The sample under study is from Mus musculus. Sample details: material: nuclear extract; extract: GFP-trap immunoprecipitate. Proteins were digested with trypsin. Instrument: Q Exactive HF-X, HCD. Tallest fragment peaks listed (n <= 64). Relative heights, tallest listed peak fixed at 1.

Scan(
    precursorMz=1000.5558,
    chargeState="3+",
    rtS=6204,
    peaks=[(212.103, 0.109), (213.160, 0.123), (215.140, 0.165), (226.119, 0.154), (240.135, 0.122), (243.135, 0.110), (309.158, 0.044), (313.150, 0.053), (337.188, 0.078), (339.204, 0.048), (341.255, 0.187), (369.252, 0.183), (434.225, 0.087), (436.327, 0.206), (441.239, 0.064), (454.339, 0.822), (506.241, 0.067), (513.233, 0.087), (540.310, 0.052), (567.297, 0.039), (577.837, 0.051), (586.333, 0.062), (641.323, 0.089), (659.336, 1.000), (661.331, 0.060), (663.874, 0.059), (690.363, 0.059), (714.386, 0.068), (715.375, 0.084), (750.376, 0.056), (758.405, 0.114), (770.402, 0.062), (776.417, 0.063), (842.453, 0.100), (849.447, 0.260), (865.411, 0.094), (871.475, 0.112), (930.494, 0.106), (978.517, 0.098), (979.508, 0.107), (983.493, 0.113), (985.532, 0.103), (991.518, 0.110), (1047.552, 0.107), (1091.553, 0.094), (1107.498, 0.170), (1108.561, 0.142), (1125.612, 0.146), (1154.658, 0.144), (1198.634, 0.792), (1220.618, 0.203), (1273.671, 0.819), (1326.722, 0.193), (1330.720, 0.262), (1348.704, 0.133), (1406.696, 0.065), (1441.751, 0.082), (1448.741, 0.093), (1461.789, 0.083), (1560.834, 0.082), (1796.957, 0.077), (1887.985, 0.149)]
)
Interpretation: LVKLPFFNMLDELLKPTELVPQSAEK
Confidence: good
Elemental formula: C140H227N31O39S | Theoretical neutral mass: 2998.6453 Da | Precursor mass error: +0.1 ppm | Share of listed intensity explained: 57% | Bonds covered: 10 of 25 | Protein match: E3 SUMO-protein ligase PIAS4 (Pias4, Q9JM05) | Protein positions: 126-151 | Organism: Mus musculus | Precursor neutral mass: 2998.646 Da
Fragment matches: 434.225 = y4+, 659.336 = y6+ +PQ, 758.405 = y7+ +V, 1198.634 = y11+, 1326.722 = y12+ +K, 663.874 = y12++, 1796.957 = y16+, 1273.671 = y22++, 213.160 = b2+ +LV, 341.255 = b3+ +K, 454.339 = b4+ +L, 1560.834 = b13+, 641.323 = y6-H2O+, 983.493 = y9-NH3+, 436.327 = b4-H2O+, 715.375 = b12-H2O++, 215.140 = internal EL-CO, 226.119 = internal PQ, 243.135 = internal EL, 313.150 = internal PQS, 506.241 = internal PFFN, 513.233 = internal PQSAE